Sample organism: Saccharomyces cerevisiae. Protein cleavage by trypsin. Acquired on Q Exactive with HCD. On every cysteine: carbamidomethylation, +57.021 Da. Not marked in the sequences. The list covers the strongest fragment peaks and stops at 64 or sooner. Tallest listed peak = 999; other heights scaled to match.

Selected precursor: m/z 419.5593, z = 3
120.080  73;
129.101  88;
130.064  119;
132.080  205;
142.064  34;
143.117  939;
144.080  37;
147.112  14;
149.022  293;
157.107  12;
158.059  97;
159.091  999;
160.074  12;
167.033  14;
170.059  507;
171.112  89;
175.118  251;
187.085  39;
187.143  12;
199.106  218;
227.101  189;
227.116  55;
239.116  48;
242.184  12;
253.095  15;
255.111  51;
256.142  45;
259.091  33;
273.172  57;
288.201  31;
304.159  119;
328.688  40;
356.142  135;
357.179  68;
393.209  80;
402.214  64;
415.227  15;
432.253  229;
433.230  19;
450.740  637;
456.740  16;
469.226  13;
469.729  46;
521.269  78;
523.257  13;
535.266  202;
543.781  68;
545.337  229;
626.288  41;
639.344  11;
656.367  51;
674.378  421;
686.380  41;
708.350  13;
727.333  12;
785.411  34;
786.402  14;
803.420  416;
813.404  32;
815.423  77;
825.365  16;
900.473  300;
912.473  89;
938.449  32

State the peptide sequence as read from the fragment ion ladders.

The uncharged mass of the precursor at m/z 419.5593 (3+) is 1255.656 Da.

y-ion ladder, read starting at the C-terminus, from H2O plus a proton (19.018):
y1 175.118: +156.100 = R
y2 304.159: +129.041 = E
y3 432.253: +128.094 = K
y4 545.337: +113.084 = L/I
y5 674.378: +129.041 = E
y6 803.420: +129.042 = E
y7 900.473: +97.053 = P
How far from the last y ion to MH+? 356.19 = a stretch of undetermined residues

These singly charged ions give only part of the sequence: [356.19]PEELKER. Each L may be isoleucine.

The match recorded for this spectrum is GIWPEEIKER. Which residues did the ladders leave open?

The gap of 356.19 is GIW, calculated 356.185.
Calculated mass 1255.656 Da; observed 1255.656 Da.

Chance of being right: 99%
Labelled peaks:
  175.118 y_1
  304.159 y_2
  432.253 y_3
  545.337 y_4
  273.172 y_4++
  674.378 y_5
  803.420 y_6
  402.214 y_6++
  900.473 y_7
  450.740 y_7++
  543.781 y_8++
  171.112 b_2
  157.107 y_1-H2O
  415.227 y_3-NH3
  656.367 y_5-H2O
  328.688 y_5-H2O++
  785.411 y_6-H2O
  393.209 y_6-H2O++
  535.266 y_8-NH3++
  143.117 a_2
  199.106 int. PE-CO
  227.101 int. PE
  242.184 int. IK
  259.091 int. EE
  356.142 int. PEE
  469.226 int. PEEI
  159.091 imm(W)